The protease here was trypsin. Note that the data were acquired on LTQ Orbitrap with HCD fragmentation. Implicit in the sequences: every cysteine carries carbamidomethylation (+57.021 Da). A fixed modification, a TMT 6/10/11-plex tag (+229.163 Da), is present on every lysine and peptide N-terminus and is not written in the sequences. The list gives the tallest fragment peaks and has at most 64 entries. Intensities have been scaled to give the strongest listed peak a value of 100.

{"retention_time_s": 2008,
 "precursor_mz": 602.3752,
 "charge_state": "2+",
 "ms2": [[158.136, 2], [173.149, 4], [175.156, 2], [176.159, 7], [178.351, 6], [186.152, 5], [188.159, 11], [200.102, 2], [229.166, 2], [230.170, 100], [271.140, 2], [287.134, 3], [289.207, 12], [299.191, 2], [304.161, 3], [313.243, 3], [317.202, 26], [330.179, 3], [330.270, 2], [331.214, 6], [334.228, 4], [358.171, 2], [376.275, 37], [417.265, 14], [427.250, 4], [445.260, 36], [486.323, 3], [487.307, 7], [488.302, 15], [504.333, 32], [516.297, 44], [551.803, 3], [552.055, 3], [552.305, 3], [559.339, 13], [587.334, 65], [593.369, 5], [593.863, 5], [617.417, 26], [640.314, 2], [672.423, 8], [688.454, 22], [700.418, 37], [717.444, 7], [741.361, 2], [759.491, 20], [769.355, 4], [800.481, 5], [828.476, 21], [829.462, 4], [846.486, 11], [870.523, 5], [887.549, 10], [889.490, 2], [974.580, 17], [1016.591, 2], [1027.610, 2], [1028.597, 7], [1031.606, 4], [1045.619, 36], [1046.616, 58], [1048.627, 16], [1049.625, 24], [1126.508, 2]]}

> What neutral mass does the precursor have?
1202.736 Da, i.e. (m/z − 1.00728) × 2.

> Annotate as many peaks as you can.
376.275 is y1; 504.333 is y2; 617.417 is y3; 688.454 is y4; 759.491 is y5; 887.549 is y6; 317.202 is b1; 445.260 is b2; 516.297 is b3; 587.334 is b4; 700.418 is b5; 828.476 is b6; 486.323 is y2-H2O; 487.307 is y2-NH3; 870.523 is y6-NH3; 427.250 is b2-H2O; 289.207 is a1; 417.265 is a2; 488.302 is a3; 559.339 is a4; 672.423 is a5; 800.481 is a6; 593.369 is parent-H2O^2; 593.863 is parent-NH3^2; 200.102 is internal QA; 271.140 is internal QAA; 230.170 is intact tag

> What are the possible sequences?
SQAALQK
Confidence in the match: very high, 99%
Also possible: none

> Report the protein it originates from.
MICOS complex subunit MIC13 (MICOS13, Q5XKP0, Homo sapiens), residues 37 to 43 (other genes whose proteins hold it: 1).